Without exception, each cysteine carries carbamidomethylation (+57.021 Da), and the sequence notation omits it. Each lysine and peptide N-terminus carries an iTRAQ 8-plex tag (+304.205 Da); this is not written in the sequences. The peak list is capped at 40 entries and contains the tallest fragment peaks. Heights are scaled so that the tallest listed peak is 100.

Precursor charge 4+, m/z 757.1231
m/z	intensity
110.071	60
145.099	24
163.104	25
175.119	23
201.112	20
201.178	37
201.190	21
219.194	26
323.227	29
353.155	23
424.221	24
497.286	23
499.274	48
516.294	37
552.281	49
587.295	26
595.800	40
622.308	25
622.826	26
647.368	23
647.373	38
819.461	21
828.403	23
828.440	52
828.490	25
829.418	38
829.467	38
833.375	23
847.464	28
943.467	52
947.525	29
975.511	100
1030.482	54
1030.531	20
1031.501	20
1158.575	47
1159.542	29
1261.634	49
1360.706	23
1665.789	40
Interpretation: RADEAQQSAVPN[Deamidated]GTHGASN[Deamidated]GGPTPPFR
Reliability: 50%
Competing matches: anything else - 50%
Labelled peaks:
mz,ion
175.119,y1
516.294,y4
828.440,y8
943.467,y9
1030.482,y10
1158.575,y12
1665.789,y17
833.375,y17(2+)
647.373,b3
847.464,b5
975.511,b6
552.281,b7(2+)
595.800,b8(2+)
1261.634,b9
1360.706,b10
499.274,y4-NH3
587.295,b8-NH3(2+)
819.461,a5
353.155,int GTHG
110.071,Imm-H

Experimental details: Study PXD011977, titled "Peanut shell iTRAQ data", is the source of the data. Species: Arachis hypogaea. Enzyme: trypsin. Measurements were performed with TripleTOF 5600 as the instrument.